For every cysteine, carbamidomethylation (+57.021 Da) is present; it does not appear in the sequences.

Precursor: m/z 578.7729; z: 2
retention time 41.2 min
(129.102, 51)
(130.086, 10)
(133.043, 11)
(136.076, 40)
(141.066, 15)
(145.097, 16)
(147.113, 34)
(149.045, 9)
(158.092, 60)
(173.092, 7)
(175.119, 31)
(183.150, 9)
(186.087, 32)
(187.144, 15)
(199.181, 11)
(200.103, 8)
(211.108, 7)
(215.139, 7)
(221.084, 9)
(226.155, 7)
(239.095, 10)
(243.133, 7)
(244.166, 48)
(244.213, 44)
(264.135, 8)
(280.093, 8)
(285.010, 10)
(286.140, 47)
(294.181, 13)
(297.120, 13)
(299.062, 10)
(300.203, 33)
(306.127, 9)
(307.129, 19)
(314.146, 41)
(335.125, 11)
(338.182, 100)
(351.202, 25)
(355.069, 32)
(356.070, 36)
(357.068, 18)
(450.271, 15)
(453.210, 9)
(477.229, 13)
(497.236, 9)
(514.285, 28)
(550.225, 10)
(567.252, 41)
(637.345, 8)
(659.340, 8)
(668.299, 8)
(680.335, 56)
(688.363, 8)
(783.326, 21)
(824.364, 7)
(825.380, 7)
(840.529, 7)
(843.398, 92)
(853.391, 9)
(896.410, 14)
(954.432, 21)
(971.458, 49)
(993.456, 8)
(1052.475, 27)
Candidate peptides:
1. NAQYLNDYR 99%
PTMs: none; Monoisotopic mass: 1155.5309 Da; Precursor error: +0.3 ppm; Matched intensity: 44%; Cleavages seen: 7 of 8; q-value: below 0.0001; Source protein: Uncharacterized protein (EHI_068130, C4LU07); Location: 29-37; Precursor neutral mass: 1155.531 Da; Order not shown by the fragments: N1-A2
What each peak is: immonium Y (136.076), a2+ (158.092), y1+ (175.119), b2+ (186.087), int(AQ) (200.103), b3-NH3+ (297.120), b3+ (314.146), y2+ (338.182), y3+ (453.210), y7-H2O++ (477.229), y4-NH3+ (550.225), y4+ (567.252), y5+ (680.335), y6+ (843.398), y7-NH3+ (954.432), y7+ (971.458)

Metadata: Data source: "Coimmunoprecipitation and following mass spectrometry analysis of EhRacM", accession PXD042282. organism=Entamoeba histolytica HM-1:IMSS. Protease: trypsin. Instrument = Orbitrap Fusion Lumos.